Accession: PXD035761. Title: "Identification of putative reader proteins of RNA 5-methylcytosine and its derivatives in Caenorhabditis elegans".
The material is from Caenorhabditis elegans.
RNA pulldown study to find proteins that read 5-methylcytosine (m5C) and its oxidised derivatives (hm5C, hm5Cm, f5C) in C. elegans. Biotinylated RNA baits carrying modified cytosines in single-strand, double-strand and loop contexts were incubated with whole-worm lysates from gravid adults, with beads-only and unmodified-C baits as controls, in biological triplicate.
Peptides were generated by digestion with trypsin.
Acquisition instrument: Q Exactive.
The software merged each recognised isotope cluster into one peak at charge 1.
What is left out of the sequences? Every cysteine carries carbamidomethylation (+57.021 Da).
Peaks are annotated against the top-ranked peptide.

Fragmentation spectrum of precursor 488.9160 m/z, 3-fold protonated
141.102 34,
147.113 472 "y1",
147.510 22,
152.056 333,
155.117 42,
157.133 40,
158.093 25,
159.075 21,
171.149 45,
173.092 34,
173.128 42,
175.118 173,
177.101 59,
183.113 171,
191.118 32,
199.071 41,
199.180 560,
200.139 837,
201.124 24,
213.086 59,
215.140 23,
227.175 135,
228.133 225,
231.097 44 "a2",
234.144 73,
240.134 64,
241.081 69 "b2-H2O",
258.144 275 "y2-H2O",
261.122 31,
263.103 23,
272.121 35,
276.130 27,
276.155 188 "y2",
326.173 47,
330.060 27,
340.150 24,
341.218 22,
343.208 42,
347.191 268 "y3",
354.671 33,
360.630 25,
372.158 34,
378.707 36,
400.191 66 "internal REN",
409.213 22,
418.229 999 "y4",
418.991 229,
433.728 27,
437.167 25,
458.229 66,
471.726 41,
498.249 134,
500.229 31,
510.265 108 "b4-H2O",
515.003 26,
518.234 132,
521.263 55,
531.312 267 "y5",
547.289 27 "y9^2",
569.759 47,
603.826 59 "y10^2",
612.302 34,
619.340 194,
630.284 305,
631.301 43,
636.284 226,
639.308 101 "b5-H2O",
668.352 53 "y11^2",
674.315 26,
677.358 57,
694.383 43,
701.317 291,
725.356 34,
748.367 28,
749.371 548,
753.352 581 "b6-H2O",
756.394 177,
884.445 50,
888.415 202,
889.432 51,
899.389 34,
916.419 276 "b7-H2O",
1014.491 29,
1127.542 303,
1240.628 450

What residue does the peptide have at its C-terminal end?
K = lysine.

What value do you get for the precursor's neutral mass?
By the relation M = (m/z − 1.00728) × 3, M is 1463.726 Da.

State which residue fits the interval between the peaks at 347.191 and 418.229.
The residue mass of alanine (A) is 71.037, which matches the gap of 71.038.

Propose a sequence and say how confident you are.
EEIRENYLAAEK
P(correct): 99%
Also possible: none close